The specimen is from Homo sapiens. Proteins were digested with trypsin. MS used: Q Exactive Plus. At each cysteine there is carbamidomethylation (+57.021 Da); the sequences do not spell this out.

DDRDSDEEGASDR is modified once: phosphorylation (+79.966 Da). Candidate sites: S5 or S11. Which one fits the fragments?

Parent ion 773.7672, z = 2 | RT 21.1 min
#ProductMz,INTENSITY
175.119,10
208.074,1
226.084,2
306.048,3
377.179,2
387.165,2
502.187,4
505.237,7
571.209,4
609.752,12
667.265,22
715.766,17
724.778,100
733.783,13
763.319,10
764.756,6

y(3)+ at 377.179, y(5)+ at 505.237 and y(7)+ at 763.319: consistent with S5, not with S11. site: S5 | peptide: DDRDS(+79.97)DEEGASDR.

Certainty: 99%
Marked peaks:
175.119: y(1)+
377.179: y(3)+
387.165: b(3)+
502.187: b(4)+
505.237: y(5)+
571.209: b(5)-H3PO4+
609.752: y(11)-H3PO4++
667.265: y(12)-H3PO4++
724.778: precursor-H3PO4++
763.319: y(7)+
764.756: precursor-H2O++